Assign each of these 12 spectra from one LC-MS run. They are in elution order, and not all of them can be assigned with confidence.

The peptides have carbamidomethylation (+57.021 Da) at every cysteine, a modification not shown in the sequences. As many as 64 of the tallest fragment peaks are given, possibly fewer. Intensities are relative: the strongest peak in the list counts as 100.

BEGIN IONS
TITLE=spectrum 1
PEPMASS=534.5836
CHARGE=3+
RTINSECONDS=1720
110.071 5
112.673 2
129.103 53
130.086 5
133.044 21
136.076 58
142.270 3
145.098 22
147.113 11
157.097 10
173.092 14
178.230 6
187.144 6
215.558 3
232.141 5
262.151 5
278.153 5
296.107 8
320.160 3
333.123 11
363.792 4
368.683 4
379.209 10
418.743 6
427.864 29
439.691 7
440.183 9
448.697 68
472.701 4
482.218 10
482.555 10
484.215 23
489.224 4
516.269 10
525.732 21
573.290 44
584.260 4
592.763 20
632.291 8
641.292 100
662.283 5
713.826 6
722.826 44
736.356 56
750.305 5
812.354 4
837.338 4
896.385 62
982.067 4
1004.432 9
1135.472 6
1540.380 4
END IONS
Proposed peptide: GVYPSSSREDSSAMK with an M+1 precursor
Confidence: good
Peak labels: 129.103 [a2], 130.086 [y1-NH3], 136.076 [imm(Y)], 147.113 [y1], 157.097 [b2], 278.153 [y2], 320.160 [b3], 427.864 [y12^3+], 482.218 [y13^3+], 482.555 [y13^3+ M+1], 592.763 [y11^2+], 632.291 [y12-H2O^2+], 641.292 [y12^2+], 722.826 [y13^2+]

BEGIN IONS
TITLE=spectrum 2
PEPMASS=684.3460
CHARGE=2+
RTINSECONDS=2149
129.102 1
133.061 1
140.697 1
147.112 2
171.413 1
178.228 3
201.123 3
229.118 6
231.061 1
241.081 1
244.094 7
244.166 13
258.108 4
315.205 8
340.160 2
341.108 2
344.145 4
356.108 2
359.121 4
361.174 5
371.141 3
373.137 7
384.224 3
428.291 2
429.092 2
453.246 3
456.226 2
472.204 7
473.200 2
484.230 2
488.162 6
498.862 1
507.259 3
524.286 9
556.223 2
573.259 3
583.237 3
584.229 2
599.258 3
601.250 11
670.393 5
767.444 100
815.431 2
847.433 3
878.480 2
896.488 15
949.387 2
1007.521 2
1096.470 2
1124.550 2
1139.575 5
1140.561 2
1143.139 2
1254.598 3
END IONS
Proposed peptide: LDN[+0.9840]QEPGGQIAPK
Confidence: firm
Peak labels: 129.102 [y1-H2O], 147.112 [y1], 201.123 [a2], 229.118 [b2], 231.061 [int(DN[+0.9840])], 244.094 [int(N[+0.9840]Q)], 244.166 [y2], 258.108 [int(QE)], 315.205 [y3], 340.160 [int(PGGQ)], 344.145 [b3], 359.121 [int(DN[+0.9840]Q)], 373.137 [int(N[+0.9840]QE)], 384.224 [y8^2+], 428.291 [y4], 453.246 [int(PGGQI)], 472.204 [b4], 488.162 [int(DN[+0.9840]QE)], 524.286 [int(PGGQIA)], 583.237 [b5-H2O], 584.229 [b5-NH3], 601.250 [b5], 670.393 [y7], 767.444 [y8], 878.480 [y9-H2O], 896.488 [y9], 1007.521 [y10-NH3], 1139.575 [y11], 1254.598 [y12]

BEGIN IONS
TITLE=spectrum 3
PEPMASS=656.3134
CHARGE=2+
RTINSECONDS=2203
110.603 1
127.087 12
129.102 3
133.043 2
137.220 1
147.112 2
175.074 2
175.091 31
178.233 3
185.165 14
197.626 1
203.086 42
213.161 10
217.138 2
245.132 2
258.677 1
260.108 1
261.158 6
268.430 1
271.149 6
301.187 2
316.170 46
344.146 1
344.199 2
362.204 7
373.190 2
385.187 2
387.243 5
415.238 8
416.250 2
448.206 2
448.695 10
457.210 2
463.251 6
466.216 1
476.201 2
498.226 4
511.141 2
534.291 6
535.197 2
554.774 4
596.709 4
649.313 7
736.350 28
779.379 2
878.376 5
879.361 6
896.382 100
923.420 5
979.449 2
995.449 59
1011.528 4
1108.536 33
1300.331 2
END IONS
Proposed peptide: AMLVCSDATTNK with an M+1 precursor
Confidence: firm
Peak labels: 129.102 [y1-H2O], 133.043 [imm(C(cam))], 147.112 [y1], 175.091 [a2], 185.165 [int(LV-CO)], 203.086 [b2], 213.161 [int(LV)], 217.138 [int(ML-CO)], 245.132 [int(ML)], 260.108 [int(VC)], 261.158 [y2], 316.170 [b3], 344.199 [y3-H2O], 362.204 [y3], 373.190 [int(LVC)], 387.243 [a4], 415.238 [b4], 448.695 [y8^2+], 463.251 [y4], 498.226 [y9^2+], 534.291 [y5], 554.774 [y10^2+], 649.313 [y6], 736.350 [y7], 878.376 [y8-H2O], 879.361 [y8-NH3], 896.382 [y8], 995.449 [y9], 1108.536 [y10]

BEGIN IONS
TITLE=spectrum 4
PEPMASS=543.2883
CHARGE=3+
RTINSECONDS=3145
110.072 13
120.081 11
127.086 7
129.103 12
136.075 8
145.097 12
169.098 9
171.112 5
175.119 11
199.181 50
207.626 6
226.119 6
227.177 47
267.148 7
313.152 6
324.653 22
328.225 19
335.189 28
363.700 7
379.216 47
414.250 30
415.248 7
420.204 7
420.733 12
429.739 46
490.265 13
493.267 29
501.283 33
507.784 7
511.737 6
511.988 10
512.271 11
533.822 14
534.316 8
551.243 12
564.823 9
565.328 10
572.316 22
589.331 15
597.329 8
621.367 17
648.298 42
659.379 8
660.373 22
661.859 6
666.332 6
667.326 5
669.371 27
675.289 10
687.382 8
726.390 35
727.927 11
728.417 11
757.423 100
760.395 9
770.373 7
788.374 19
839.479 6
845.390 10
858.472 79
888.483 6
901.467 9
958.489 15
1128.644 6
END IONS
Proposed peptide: LYHCTLLGPASPAAR with an M+1 precursor
Confidence: firm
Peak labels: 110.072 [imm(H)], 136.075 [imm(Y)], 175.119 [y1], 207.626 [y4^2+], 226.119 [int(GPA)], 313.152 [int(GPAS)], 328.225 [int(TLL)], 335.189 [y7^2+], 363.700 [y8^2+], 414.250 [y4], 501.283 [y5], 572.316 [y6], 667.326 [y13-NH3^2+], 669.371 [y7], 675.289 [b5], 726.390 [y8], 770.373 [b6-H2O], 788.374 [b6], 839.479 [y9], 901.467 [b7], 958.489 [b8]

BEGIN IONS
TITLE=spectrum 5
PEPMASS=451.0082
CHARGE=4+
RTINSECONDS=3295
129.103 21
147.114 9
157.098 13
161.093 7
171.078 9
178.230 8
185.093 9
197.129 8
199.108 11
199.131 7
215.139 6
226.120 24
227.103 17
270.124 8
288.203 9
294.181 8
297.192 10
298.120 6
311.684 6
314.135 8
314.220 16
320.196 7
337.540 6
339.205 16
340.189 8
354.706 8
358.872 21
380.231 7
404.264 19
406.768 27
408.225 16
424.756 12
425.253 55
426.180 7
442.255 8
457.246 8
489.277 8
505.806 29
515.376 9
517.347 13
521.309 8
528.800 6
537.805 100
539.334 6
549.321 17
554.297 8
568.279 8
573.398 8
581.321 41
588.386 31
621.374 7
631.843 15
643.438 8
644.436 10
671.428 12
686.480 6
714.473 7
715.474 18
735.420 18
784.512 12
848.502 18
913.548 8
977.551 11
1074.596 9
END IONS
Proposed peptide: KAPQLTSPELM[+15.9949]ALTRK with an M+1 precursor
Confidence: firm
Peak labels: 129.103 [y1-H2O], 147.114 [y1], 157.098 [int(SP-CO)], 185.093 [int(SP)], 197.129 [int(LT-H2O)], 199.108 [int(PE-CO)], 215.139 [int(LT)], 226.120 [int(PQ)], 227.103 [int(PE)], 297.192 [b3], 311.684 [b6-NH3^2+], 314.135 [int(SPE)], 320.196 [b6^2+], 339.205 [int(PQL)], 340.189 [int(PEL)], 354.706 [b7-H2O^2+], 358.872 [y9^3+], 404.264 [y3], 408.225 [b4-NH3], 424.756 [y7^2+], 425.253 [b4], 489.277 [y8^2+], 505.806 [y9-CH4SO^2+], 517.347 [y4], 521.309 [b5-NH3], 528.800 [y9-H2O^2+], 537.805 [y9^2+], 549.321 [y10-CH4SO^2+], 581.321 [y10^2+], 588.386 [y5], 621.374 [b6-H2O], 631.843 [y11^2+], 735.420 [y6], 784.512 [y7-CH4SO], 848.502 [y7], 913.548 [y8-CH4SO], 977.551 [y8], 1074.596 [y9]

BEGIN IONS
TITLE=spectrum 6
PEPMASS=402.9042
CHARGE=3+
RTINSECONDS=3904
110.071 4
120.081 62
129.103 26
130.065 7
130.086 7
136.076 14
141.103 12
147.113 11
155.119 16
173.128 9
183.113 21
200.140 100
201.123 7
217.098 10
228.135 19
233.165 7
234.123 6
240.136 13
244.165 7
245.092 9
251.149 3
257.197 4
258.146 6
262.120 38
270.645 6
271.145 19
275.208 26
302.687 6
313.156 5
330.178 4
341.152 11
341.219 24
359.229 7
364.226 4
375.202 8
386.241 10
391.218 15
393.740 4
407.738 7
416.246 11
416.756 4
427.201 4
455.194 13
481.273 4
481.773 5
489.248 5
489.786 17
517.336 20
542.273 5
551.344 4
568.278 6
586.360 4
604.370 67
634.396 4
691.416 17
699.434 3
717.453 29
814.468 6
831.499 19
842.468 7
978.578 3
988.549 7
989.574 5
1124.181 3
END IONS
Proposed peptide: NIFNISLEKK with an M+1 precursor
Confidence: firm
Peak labels: 120.081 [imm(F)], 129.103 [y1-H2O], 130.086 [y1-NH3], 147.113 [y1], 173.128 [int(IS-CO)], 183.113 [int(IS-H2O)], 200.140 [a2], 201.123 [int(IS)], 228.135 [b2], 234.123 [int(FN-CO)], 240.136 [int(EK-H2O)], 257.197 [y2-H2O], 258.146 [int(EK)], 262.120 [int(FN)], 275.208 [y2], 302.687 [y5^2+], 359.229 [y6^2+], 375.202 [b3], 386.241 [y3-H2O], 407.738 [y7-NH3^2+], 416.246 [y7^2+], 481.273 [y8-NH3^2+], 481.773 [y8-NH3^2+ M+1], 489.248 [b4], 489.786 [y8^2+], 517.336 [y4], 586.360 [y5-H2O], 604.370 [y5], 699.434 [y6-H2O], 717.453 [y6], 814.468 [y7-NH3], 831.499 [y7], 978.578 [y8]

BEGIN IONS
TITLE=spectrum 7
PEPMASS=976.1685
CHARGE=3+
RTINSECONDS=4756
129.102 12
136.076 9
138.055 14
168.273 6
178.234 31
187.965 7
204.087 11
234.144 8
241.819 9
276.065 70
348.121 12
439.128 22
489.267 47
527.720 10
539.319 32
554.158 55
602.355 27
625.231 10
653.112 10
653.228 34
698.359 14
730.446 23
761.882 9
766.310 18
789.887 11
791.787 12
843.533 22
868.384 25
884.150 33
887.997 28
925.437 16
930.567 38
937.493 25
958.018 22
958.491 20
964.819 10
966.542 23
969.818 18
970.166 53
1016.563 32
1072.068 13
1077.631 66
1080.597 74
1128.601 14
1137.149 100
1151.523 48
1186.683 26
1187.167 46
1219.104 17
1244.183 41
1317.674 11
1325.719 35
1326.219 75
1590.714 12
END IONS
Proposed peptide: DCYDVLQTRPSGAQSGIFSIKLPASSK with an M+1 precursor
Confidence: firm
Peak labels: 129.102 [y1-H2O], 136.076 [imm(Y)], 234.144 [y2], 276.065 [b2], 439.128 [b3], 489.267 [y5], 539.319 [y10^2+], 554.158 [b4], 602.355 [y6], 625.231 [a5], 653.228 [b5], 730.446 [y7], 766.310 [b6], 843.533 [y8], 868.384 [b16^2+], 884.150 [y25^3+], 887.997 [y18^2+], 930.567 [y9], 937.493 [y26^3+], 969.818 [p-H2O^3+], 970.166 [p-NH3^3+], 1016.563 [y20^2+], 1072.068 [y21-NH3^2+], 1077.631 [y10], 1080.597 [y21^2+], 1137.149 [y22^2+], 1151.523 [b9], 1186.683 [y23^2+], 1219.104 [b22^2+], 1244.183 [y24^2+], 1325.719 [y25^2+], 1326.219 [y25^2+ M+1]

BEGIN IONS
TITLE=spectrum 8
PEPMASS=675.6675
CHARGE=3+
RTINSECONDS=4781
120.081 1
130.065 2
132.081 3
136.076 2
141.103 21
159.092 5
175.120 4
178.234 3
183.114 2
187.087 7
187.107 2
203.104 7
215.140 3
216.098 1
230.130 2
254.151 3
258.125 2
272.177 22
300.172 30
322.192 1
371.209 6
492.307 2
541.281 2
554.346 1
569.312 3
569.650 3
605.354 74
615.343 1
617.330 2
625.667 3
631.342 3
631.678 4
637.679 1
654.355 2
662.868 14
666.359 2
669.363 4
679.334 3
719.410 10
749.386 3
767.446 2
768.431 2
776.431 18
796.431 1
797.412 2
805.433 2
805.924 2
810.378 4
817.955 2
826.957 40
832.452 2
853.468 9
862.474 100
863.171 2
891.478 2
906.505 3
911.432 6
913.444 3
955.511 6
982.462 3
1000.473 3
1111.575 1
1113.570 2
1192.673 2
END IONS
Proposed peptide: RVNALDEDSLTMDLEFR with an M+1 precursor
Confidence: good
Peak labels: 120.081 [imm(F)], 175.120 [y1], 322.192 [y2], 554.346 [b5], 669.363 [b6], 679.334 [y5], 810.378 [y6], 911.432 [y7], 913.444 [b8], 982.462 [b9-H2O], 1000.473 [b9], 1113.570 [b10]

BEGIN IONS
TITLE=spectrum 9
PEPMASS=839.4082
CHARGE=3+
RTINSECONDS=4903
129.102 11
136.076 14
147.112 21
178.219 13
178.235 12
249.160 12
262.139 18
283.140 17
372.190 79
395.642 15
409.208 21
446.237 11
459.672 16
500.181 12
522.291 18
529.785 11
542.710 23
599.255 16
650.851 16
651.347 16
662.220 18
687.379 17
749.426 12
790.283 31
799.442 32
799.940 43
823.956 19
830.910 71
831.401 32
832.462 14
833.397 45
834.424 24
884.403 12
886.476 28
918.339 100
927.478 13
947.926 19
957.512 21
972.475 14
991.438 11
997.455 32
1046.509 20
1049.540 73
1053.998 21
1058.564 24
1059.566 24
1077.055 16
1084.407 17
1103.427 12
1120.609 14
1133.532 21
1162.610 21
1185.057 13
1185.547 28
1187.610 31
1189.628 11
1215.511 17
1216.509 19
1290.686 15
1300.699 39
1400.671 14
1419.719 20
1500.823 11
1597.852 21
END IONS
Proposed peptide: RCDDDQQPSILETAHQVLFDK with an M+1 precursor
Confidence: firm
Peak labels: 129.102 [y1-H2O], 147.112 [y1], 262.139 [y2], 395.642 [b6^2+], 409.208 [y3], 459.672 [b7^2+], 522.291 [y4], 529.785 [y9^2+], 542.710 [b9-H2O^2+], 599.255 [b10-H2O^2+], 650.851 [y11^2+], 651.347 [y11^2+ M+1], 662.220 [b5], 749.426 [y6], 790.283 [b6], 799.442 [y14^2+], 799.940 [y14^2+ M+1], 833.397 [p-NH3^3+], 886.476 [y7], 918.339 [b7], 927.478 [y16^2+], 947.926 [b16^2+], 957.512 [y8], 997.455 [b17^2+], 1053.998 [b18^2+], 1058.564 [y9], 1059.566 [y9 M+1], 1084.407 [b9-H2O], 1185.057 [b20^2+], 1187.610 [y10], 1215.511 [b10], 1216.509 [b10 M+1], 1300.699 [y11], 1500.823 [y13], 1597.852 [y14]

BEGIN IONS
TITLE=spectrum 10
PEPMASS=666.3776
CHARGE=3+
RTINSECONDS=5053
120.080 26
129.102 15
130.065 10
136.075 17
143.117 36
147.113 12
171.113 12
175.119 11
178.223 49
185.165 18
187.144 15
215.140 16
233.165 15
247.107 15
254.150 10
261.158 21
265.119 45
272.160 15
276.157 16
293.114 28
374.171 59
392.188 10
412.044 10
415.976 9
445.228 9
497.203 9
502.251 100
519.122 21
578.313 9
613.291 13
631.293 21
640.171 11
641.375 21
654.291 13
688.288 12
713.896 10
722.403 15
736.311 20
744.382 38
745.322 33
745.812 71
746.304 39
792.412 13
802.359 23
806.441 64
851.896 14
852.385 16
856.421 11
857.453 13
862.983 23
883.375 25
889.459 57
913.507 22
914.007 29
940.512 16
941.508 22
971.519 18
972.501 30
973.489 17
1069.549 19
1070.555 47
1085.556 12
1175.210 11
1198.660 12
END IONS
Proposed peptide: GITISVNLLLDSEPSGRPK with an M+1 precursor
Confidence: good
Peak labels: 129.102 [y1-H2O], 143.117 [a2], 147.113 [y1], 171.113 [b2], 254.150 [b3-H2O], 272.160 [b3], 641.375 [y6], 806.441 [y15^2+], 857.453 [y8], 862.983 [y16^2+], 913.507 [y17^2+], 914.007 [y17^2+ M+1], 1085.556 [y10], 1198.660 [y11]

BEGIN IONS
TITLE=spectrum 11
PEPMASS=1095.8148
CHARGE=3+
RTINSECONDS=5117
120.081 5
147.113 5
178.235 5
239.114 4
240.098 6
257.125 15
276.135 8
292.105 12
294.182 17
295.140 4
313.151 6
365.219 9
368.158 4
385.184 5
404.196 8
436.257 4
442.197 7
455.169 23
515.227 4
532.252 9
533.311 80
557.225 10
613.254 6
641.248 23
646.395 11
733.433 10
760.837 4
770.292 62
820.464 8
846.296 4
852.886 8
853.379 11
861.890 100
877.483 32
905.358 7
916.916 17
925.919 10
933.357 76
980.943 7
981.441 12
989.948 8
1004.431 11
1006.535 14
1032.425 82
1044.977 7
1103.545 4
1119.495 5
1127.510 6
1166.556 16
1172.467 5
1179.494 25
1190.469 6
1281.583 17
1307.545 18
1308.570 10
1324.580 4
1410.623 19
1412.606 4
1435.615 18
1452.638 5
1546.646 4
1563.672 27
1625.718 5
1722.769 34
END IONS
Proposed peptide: GN[-17.0265]HYWEYVFQQQPSQEDCEGSSLPAAFK
Confidence: fair
Peak labels: 120.081 [imm(F)], 147.113 [y1], 257.125 [int(QQ)], 276.135 [int(FQ)], 292.105 [b3], 294.182 [y2], 295.140 [int(QPS-H2O)], 313.151 [int(QPS)], 365.219 [y3], 385.184 [int(QQQ)], 404.196 [int(FQQ)], 436.257 [y4], 442.197 [int(PSQE)], 455.169 [b4], 532.252 [int(FQQQ)], 533.311 [y5], 557.225 [int(PSQED)], 613.254 [a5], 641.248 [b5], 646.395 [y6], 733.433 [y7], 760.837 [y14-H2O^2+], 770.292 [b6], 820.464 [y8], 852.886 [y16-H2O^2+], 853.379 [y16-NH3^2+], 861.890 [y16^2+], 877.483 [y9], 905.358 [a7], 916.916 [y17-H2O^2+], 925.919 [y17^2+], 933.357 [b7], 980.943 [y18-H2O^2+], 981.441 [y18-NH3^2+], 989.948 [y18^2+], 1004.431 [a8], 1032.425 [b8], 1044.977 [y19-H2O^2+], 1127.510 [y20^2+], 1166.556 [y11], 1179.494 [b9], 1281.583 [y12], 1307.545 [b10], 1410.623 [y13], 1435.615 [b11], 1546.646 [b12-NH3], 1563.672 [b12], 1625.718 [y15], 1722.769 [y16]

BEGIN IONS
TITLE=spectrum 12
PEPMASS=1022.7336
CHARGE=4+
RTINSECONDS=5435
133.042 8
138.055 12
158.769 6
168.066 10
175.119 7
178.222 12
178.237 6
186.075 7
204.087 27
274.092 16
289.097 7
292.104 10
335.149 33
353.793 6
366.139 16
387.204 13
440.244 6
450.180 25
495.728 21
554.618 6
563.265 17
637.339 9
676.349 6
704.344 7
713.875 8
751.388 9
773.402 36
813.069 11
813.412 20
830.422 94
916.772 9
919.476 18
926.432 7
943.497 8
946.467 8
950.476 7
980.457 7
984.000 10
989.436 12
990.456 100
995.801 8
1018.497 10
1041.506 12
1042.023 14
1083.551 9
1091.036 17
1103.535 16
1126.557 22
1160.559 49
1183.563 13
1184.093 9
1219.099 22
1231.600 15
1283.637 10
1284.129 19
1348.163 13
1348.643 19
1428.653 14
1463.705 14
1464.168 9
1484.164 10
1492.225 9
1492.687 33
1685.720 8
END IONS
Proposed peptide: GTELQHLLHSVGPGPWQEDVANAEECAGLCGPLLDCR with an M+2 precursor
Confidence: tentative
Alternative assignments: GTELQHLLHSVGPGPWQEDVAN[+0.9840]AEECAGLCGPLLDCR with an M+1 precursor [speculative]
Peak labels, assuming the first: 133.042 [imm(C(cam))], 175.119 [y1], 289.097 [int(CAG)], 335.149 [y2], 387.204 [y6^2+], 450.180 [y3], 495.728 [y8^2+], 563.265 [y4], 676.349 [y5], 713.875 [b14^2+], 751.388 [b21^3+], 773.402 [y6], 813.069 [b23^3+], 830.422 [y7], 919.476 [b17^2+], 984.000 [b18^2+], 990.456 [y8], 1041.506 [b19^2+], 1091.036 [b20^2+], 1103.535 [y9], 1126.557 [b21^2+], 1160.559 [y10], 1183.563 [b22^2+], 1219.099 [b23^2+], 1231.600 [y11], 1283.637 [b24^2+], 1284.129 [b24^2+ M+1], 1348.163 [b25^2+]

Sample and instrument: The enzyme used for digestion was trypsin. Data were collected with HCD fragmentation on Orbitrap Fusion Lumos.